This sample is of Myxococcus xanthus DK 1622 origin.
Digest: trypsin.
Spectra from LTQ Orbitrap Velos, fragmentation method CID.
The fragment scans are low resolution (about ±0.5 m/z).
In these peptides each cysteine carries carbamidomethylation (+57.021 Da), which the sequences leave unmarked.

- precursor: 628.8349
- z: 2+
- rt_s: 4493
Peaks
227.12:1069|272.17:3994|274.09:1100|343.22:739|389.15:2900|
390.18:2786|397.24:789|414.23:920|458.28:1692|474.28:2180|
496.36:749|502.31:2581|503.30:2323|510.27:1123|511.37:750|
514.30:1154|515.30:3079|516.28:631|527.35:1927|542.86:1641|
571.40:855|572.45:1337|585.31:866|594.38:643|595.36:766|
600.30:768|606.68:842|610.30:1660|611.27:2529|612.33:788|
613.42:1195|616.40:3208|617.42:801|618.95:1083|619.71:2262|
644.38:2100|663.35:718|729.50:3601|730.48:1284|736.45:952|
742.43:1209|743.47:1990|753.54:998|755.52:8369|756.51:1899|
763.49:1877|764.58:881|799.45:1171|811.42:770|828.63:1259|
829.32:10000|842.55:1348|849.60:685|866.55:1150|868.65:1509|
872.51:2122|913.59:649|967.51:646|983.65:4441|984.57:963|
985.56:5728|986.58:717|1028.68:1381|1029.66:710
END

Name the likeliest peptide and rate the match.
TAVLEVEGWPR
Confidence: 0.99

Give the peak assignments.
272.17	b_3 or y_2
458.28	y_3
496.36	b_5-18
514.30	b_5
515.30	y_4
516.28	y_4 isotope
542.86	y_9^2
595.36	b_6-18
613.42	b_6
644.38	y_5
742.43	b_7
743.47	y_6
799.45	b_8
872.51	y_7
985.56	y_8
986.58	y_8 isotope

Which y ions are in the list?
y3, y4, y5, y6, y7, y8 and y9.